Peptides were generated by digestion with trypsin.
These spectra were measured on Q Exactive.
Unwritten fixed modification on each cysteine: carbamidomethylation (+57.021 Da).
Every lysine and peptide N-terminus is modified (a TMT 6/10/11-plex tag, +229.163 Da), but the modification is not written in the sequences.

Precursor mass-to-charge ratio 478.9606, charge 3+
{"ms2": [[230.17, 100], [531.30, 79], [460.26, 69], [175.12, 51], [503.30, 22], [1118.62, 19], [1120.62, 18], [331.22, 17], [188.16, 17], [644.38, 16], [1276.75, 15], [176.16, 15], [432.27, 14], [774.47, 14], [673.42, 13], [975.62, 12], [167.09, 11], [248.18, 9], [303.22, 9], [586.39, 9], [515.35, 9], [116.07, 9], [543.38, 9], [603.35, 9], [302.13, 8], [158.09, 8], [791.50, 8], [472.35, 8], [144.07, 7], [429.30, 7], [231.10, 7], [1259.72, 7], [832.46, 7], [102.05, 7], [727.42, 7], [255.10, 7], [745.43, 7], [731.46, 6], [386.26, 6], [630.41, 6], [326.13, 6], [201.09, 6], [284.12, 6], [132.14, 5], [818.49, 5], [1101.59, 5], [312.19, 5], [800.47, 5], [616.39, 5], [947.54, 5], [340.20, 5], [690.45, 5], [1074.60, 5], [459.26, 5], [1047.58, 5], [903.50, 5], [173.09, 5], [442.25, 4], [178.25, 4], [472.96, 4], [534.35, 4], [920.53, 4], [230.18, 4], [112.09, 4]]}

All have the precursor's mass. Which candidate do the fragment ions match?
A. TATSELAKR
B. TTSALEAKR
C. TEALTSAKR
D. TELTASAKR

TEALTSAKR (C). Tally of matched b and y ions: 5 for A, 5 for B, 11 for C and 8 for D.

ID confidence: firm, 99%
Interpreted peaks: y(1) = 175.12, y(4) = 690.45, y(5) = 791.50, y(7) = 975.62, b(1) = 331.22, b(2) = 460.26, b(3) = 531.30, b(4) = 644.38, b(5) = 745.43, b(6) = 832.46, b(7) = 903.50, y(1)-NH3 = 158.09, y(2)-NH3 = 515.35, y(3)-NH3 = 586.39, y(4)-NH3 = 673.42, y(5)-NH3 = 774.47, b(2)-H2O = 442.25, b(5)-H2O = 727.42, a(1) = 303.22, a(2) = 432.27, a(3) = 503.30, a(4) = 616.39, prec-H2O³⁺ = 472.96, EA-CO internal = 173.09, EA internal = 201.09, AK internal = 429.30, immonium E = 102.05, immonium R-NH3 = 112.09, whole tag = 230.17